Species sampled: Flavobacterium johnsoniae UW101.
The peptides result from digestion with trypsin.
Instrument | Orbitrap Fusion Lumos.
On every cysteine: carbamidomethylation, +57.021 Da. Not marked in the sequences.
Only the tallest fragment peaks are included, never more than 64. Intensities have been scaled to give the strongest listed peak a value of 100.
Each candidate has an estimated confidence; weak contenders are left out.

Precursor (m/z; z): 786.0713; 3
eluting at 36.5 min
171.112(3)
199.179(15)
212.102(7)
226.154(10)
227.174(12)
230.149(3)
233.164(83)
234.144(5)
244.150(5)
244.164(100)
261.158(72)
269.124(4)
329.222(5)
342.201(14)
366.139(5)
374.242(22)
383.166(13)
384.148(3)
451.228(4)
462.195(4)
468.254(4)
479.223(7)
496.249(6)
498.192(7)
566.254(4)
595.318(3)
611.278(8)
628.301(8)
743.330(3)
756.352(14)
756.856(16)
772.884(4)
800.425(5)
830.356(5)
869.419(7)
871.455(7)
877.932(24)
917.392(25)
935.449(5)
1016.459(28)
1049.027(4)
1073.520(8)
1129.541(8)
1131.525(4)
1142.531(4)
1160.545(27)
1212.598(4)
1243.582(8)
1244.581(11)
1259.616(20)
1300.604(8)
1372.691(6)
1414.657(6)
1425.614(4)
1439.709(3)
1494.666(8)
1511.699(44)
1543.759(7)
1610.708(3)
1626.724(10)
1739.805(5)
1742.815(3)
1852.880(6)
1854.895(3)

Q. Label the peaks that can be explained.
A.
244.164: y2+ +PK
800.425: y7+
871.455: y8+ +A
1073.520: y10+ +SD
1160.545: y11+ +S
1259.616: y12+ +V
1372.691: y13+ +I
1543.759: y15+ +GN
877.932: y17++ +PN
935.449: y18++ +D
261.158: b2+ +FI
374.242: b3+ +L
226.154: y2-H2O+
1142.531: y11-H2O+
869.419: y17-NH3++
1852.880: y18-NH3+
233.164: a2+
199.179: internal IL-CO
212.102: internal PN
227.174: internal IL
269.124: internal PNG
342.201: internal LLD
383.166: internal PNGN
384.148: internal DPNG
496.249: internal PNGNI
595.318: internal PNGNIV

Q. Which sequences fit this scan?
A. FILLDPNGNIVSSDATRPSDPK (99%)

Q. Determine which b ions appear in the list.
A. b2 and b3.

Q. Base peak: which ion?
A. Peak m/z 244.164 -> y2+: the last 2 residues (PK), charge 1+.

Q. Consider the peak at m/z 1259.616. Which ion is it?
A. That peak, m/z 1259.616, is y12+: the last 12 residues (VSSDATRPSDPK), charge 1+.

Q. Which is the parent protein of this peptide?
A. Alkyl hydroperoxide reductase/ Thiol specific antioxidant/ Mal allergen (Fjoh_1249, A5FKJ3), residues 300 to 321.